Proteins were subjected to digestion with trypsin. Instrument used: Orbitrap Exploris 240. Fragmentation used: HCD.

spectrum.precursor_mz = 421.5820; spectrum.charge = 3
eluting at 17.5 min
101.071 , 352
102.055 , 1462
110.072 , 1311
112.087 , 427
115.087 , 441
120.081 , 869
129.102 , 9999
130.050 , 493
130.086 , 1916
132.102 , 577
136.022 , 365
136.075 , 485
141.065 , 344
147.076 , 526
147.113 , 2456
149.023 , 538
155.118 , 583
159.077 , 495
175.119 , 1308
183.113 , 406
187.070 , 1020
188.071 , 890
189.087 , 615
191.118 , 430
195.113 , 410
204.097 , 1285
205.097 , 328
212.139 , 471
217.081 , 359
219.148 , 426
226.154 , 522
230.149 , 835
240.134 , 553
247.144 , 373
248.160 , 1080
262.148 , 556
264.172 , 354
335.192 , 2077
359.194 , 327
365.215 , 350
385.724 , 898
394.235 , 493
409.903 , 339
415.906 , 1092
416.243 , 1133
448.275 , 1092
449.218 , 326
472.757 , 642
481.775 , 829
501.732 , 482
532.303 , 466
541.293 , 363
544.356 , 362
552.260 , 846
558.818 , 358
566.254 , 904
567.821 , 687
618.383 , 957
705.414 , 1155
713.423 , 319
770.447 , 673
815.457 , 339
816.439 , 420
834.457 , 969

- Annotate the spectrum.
  y1 = 147.113; y2 = 248.160; y3 = 335.192; y4 = 448.275; y6 = 618.383; y7 = 705.414; y8 = 834.457; y9^2 = 481.775; y10^2 = 532.303; y11^2 = 567.821; b8 = 815.457; b11^2 = 558.818; y1-H2O = 129.102; y1-NH3 = 130.086; y2-H2O = 230.149; y8-H2O = 816.439; b2-NH3 = 183.113; b5-NH3 = 541.293; prec-NH3^3 = 415.906; int(TKE) = 359.194; E immonium = 102.055; prec-NH3^3+i = 416.243

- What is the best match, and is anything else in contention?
  KATKESGLISTK [almost certain]

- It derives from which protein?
  p21-activated protein kinase-interacting protein 1 (PAK1IP1, Q9NWT1), residues 360 to 371.

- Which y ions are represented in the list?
  y1, y2, y3, y4, y6, y7, y8, y9, y10 and y11.

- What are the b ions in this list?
  b8 and b11.

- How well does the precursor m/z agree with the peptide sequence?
  Referenced to the computed m/z of 421.5820, the error is 0.0 ppm.